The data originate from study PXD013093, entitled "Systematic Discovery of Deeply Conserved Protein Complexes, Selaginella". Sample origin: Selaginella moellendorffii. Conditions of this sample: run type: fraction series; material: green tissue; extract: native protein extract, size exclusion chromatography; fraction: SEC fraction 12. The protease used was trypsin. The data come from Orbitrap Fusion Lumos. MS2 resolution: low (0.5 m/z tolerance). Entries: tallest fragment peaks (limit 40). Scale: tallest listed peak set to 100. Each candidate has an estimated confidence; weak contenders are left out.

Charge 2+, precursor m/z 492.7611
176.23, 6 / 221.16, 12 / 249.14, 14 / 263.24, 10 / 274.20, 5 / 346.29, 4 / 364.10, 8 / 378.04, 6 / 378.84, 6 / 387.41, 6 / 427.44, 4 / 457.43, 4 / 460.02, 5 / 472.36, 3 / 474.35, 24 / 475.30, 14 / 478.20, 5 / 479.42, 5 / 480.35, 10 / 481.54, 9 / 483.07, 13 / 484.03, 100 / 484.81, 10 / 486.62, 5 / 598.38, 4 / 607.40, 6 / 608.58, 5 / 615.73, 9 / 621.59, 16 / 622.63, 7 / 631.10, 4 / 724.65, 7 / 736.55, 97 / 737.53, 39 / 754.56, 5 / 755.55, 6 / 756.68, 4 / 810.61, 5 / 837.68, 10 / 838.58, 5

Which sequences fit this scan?
FTDFSLVR 0.99

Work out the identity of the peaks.
  274.20 y2
  387.41 y3
  474.35 y4
  621.59 y5
  736.55 y6
  837.68 y7
  249.14 b2
  364.10 b3
  598.38 b5
  810.61 b7
  457.43 y4-NH3
  346.29 b3-H2O
  221.16 a2
  484.03 precursor-H2O(2+)
  622.63 y5 isotope
  737.53 y6 isotope
  838.58 y7 isotope

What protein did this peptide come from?
Uncharacterized protein DL1A-1 (DL1A-1, D8SVZ5), residues 99 to 106.

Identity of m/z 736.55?
Ion y6 is the peak at m/z 736.55: the last 6 residues (DFSLVR), charge 1+.

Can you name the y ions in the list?
y2, y3, y4, y5, y6 and y7.